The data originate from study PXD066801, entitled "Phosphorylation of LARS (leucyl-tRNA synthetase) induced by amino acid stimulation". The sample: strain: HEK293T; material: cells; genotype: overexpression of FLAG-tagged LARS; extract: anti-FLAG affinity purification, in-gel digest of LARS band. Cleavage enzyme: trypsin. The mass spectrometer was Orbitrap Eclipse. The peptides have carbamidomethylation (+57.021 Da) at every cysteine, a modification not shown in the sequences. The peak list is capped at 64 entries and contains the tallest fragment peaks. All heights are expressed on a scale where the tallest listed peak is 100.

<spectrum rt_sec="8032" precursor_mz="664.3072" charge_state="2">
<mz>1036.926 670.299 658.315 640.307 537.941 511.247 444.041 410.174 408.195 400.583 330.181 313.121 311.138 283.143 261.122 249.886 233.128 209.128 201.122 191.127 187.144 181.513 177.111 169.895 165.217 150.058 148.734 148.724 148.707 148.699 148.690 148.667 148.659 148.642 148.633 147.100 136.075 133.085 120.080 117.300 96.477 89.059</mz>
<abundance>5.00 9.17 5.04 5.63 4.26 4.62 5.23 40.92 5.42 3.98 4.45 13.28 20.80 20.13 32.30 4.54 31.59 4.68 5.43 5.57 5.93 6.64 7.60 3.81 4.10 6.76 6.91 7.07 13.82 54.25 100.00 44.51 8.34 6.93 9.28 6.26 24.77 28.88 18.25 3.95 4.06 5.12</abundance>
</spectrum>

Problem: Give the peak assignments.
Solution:
120.080	imm. F
136.075	imm. Y
150.058	y1
283.143	a2
311.138	b2
313.121	y2
410.174	y3
511.247	b4
640.307	b5-H2O
658.315	b5
670.299	y5

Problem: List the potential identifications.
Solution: YFVTFPYPYM [99%]

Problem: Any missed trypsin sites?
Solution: There are none.

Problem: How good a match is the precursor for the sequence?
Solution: We calculate m/z 664.3070, so the error is +0.3 ppm.